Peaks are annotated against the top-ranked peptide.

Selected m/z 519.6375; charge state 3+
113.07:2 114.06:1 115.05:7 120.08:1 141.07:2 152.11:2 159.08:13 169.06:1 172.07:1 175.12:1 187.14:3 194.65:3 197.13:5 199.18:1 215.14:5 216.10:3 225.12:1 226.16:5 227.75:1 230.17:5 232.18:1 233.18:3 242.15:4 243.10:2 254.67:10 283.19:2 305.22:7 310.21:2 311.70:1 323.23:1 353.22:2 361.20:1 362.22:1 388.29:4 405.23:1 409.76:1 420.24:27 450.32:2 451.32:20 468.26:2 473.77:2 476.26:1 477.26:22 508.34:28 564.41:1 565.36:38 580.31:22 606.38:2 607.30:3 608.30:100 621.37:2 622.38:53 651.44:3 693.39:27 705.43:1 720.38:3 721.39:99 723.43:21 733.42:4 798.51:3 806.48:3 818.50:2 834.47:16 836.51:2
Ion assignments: 451.32 y1 +K[TMTpro]; 226.16 y1^2; 508.34 y2 +G; 254.67 y2^2; 622.38 y3 +N; 311.70 y3^2; 693.39 b3 +[TMTpro]-QLM[Oxidation]; 806.48 b4 +I; 733.42 y4-H2O; 305.22 whole tag
Best candidate: [TMTpro]-QLM[Oxidation]IENGK[TMTpro]
Assignment confidence: good, 90%
Lower-ranked matches: none
Modifications: a TMTpro tag on the N-terminus, oxidation on M3 and a TMTpro tag on K8 | Molecular formula: C55[13C]14H119N13[15N]4O20S | Error: +1.1 ppm | Intensity explained: 26% | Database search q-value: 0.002 | Protein: Very long chain fatty acid elongase 4 (ELOVL4, Q9GZR5) | Taxon: Homo sapiens | Precursor neutral mass: 1555.891 Da | Stretches of unproven order: Q1-M3

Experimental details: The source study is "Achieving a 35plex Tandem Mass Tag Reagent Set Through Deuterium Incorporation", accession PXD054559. Sample species: Homo sapiens. Sample conditions: material: cells. The proteins were cleaved with trypsin. These are HCD spectra.